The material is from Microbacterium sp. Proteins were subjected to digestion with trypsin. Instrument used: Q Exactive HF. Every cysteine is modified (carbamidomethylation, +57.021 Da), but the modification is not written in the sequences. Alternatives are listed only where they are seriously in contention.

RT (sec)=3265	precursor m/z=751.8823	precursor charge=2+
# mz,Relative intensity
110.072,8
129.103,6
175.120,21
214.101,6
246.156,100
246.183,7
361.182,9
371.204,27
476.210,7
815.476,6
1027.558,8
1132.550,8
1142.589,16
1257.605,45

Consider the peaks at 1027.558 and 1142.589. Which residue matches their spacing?
The observed gap, 115.031, agrees with the residue mass of aspartate (D), 115.027.

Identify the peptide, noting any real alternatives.
RVDFLIAPDDDAR [0.99]

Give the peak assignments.
- y1, 175.120
- y2, 246.156
- y3, 361.182
- b3, 371.204
- y4, 476.210
- b7, 815.476
- b9, 1027.558
- y10, 1132.550
- b10, 1142.589
- b11, 1257.605

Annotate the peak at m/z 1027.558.
The peak at m/z 1027.558 comes from b9, that is, the first 9 residues (RVDFLIAPD), charge 1+.

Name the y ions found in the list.
y1, y2, y3, y4 and y10.